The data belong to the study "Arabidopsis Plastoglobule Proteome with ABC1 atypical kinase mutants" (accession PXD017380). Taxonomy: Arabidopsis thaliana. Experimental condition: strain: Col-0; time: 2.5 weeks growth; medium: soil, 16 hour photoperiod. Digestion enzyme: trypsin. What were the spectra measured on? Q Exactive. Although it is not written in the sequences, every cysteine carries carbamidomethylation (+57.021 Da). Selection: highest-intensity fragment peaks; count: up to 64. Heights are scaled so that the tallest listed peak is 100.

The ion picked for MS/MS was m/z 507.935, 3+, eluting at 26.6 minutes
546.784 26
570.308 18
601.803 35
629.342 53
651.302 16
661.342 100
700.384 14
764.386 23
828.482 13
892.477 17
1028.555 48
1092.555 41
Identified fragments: 546.784 = y9++ | 601.803 = y10-H2O++ | 629.342 = y11-CH4SO++ | 651.302 = y5 | 661.342 = y11++ | 700.384 = y6-CH4SO | 764.386 = y6 | 828.482 = y7-CH4SO | 892.477 = y7 | 1092.555 = y9
Peptide: TVTQAEKLDEM(+15.99)LK - fairly confident
Modified residues: oxidation on M11
Theoretical neutral mass: 1520.7756 Da
Share of listed intensity explained: 84%
Cleavages seen: 5 of 12
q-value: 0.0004
Precursor neutral mass: 1520.783 Da